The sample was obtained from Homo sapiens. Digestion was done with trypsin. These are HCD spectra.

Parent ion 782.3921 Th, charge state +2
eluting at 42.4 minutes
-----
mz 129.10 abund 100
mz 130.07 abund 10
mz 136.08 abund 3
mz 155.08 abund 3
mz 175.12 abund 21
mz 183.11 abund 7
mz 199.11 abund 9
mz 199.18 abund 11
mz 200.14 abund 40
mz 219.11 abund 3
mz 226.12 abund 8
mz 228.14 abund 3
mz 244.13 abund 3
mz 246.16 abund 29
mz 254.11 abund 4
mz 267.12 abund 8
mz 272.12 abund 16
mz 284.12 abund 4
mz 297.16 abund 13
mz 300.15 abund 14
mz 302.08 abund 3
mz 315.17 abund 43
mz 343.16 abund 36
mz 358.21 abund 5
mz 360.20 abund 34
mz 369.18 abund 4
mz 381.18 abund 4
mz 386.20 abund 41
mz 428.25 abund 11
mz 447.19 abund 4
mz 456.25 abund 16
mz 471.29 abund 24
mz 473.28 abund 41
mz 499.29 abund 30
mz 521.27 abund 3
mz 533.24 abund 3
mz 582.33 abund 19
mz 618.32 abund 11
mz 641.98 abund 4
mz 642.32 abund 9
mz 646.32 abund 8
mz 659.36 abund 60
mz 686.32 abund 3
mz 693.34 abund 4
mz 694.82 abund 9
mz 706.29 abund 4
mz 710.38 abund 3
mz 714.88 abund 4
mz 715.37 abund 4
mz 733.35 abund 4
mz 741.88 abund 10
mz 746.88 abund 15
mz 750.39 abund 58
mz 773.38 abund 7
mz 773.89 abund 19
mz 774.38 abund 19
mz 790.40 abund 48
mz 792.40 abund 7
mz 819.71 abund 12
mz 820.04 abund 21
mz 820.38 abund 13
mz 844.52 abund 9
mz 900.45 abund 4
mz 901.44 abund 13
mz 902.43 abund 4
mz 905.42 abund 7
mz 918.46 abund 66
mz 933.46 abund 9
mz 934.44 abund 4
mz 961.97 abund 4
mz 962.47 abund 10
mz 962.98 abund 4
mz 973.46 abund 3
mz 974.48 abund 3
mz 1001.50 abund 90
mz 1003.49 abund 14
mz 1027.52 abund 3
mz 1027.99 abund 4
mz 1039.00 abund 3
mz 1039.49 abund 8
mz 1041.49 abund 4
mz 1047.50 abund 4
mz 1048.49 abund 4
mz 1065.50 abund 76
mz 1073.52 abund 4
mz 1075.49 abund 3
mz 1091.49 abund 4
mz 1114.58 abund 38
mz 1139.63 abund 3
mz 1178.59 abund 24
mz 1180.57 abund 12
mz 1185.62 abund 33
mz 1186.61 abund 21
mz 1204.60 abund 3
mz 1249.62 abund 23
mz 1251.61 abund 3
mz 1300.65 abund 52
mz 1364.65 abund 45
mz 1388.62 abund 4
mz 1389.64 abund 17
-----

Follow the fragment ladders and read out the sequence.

For precursor m/z 782.3921 and charge 2+: neutral mass 1562.770 Da.

y series from the C-terminal end, starting value H2O + H+ (19.018):
y1 175.12: +156.10 = R
y2 246.16: +71.04 = A
y3 360.20: +114.04 = N
y4 473.28: +113.08 = L/I
y5 659.36: +186.08 = W
y6 790.40: +131.04 = M
y7 918.46: +128.06 = Q
y8 1065.50: +147.04 = M(+15.99)
y9 1178.59: +113.09 = L/I
y10 1249.62: +71.03 = A
y11 1364.65: +115.03 = D
Between the last y ion and the whole peptide (MH+): 199.13 = perhaps A + K (order unknown)

Beginning at a proton (1.007), read the b ions from the N-terminus:
b2 200.14: +199.13 = perhaps A + K (order unknown)
b3 315.17: +115.03 = D
b4 386.20: +71.03 = A
b5 499.29: +113.09 = L/I
b6 646.32: +147.03 = M(+15.99)
b7 774.38: +128.06 = Q
b8 905.42: +131.04 = M
b9 1091.49: +186.07 = W

From these steps alone: (199.13 Da)DALM(ox)QMWLNAR. I and L are not distinguished.

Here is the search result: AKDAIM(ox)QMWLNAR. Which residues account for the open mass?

AK weighs 199.132, for the gap of 199.13.
Its calculated mass is 1562.770 Da, and the precursor gives 1562.770.

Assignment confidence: secure
Peaks accounted for: 1001.50 y8-CH4SO, 1065.50 y8, 918.46 y7, 659.36 y5, 750.39 precursor-CH4SO 2+, 1300.65 y11-CH4SO, 790.40 y6, 1364.65 y11, 315.17 b3, 386.20 b4, 473.28 y4, 200.14 b2, 1114.58 y9-CH4SO, 360.20 y3, 1185.62 y10-CH4SO, 499.29 b5, 246.16 y2, 1178.59 y9, 471.29 a5, 1249.62 y10, 175.12 y1, 774.38 b7, 582.33 b6-CH4SO, 746.88 y12 2+, 300.15 DAI internal, 901.44 y7-NH3, 297.16 b3-H2O, 428.25 KDAI internal, 646.32 b6, 905.42 b8, 183.11 b2-NH3, 773.38 precursor-H2O 2+, 358.21 a4, 714.88 y12-CH4SO 2+, 447.19 DAIM(ox) internal, 369.18 b4-NH3, 1091.49 b9, 710.38 b7-CH4SO, 244.13 KD internal, 228.14 LN internal, 1204.60 b10